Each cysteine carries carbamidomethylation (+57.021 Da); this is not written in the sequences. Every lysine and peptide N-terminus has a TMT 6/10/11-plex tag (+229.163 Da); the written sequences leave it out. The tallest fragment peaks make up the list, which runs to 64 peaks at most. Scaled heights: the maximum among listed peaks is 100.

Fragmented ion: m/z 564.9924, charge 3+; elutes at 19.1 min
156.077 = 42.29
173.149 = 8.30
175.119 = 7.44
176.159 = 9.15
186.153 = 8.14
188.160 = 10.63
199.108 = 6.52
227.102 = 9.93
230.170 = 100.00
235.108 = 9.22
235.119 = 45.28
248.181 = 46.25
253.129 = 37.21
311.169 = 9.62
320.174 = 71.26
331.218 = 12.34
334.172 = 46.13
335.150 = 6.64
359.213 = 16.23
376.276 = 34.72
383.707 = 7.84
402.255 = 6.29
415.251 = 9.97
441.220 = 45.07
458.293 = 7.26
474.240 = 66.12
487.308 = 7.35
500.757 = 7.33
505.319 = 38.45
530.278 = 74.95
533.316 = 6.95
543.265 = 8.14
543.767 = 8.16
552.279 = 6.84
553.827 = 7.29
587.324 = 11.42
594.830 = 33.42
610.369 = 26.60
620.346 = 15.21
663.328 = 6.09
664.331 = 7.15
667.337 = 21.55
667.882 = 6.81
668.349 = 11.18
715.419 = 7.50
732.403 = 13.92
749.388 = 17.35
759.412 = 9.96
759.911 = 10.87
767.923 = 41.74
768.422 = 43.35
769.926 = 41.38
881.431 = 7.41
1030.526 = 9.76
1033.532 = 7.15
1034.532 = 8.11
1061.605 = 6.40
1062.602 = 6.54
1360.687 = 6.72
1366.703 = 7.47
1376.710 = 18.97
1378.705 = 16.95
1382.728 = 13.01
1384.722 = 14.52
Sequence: EDIKEDEK
Conf.: 0.99
Molecular formula: C65[13C]12H128N13[15N]3O25
Share of listed intensity explained: 31%
Backbone bonds with an ion: 7 of 7
Residues the ladder does not order: none
Marked peaks: {"230.170": "tag ion", "331.218": "a1", "359.213": "b1", "376.276": "y1", "474.240": "b2", "487.308": "y2-H2O", "505.319": "y2", "553.827": "y5++", "587.324": "b3", "594.830": "b6++", "610.369": "y6++", "620.346": "y3", "667.882": "y7++", "715.419": "DIKE internal", "749.388": "y4"}

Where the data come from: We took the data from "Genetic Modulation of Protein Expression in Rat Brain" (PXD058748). The specimen is from Rattus norvegicus. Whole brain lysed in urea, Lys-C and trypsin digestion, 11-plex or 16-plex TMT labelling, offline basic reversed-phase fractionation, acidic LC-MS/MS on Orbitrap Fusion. Sample conditions: material: whole brain. Proteins were subjected to digestion with trypsin. Acquired on Orbitrap Fusion with HCD.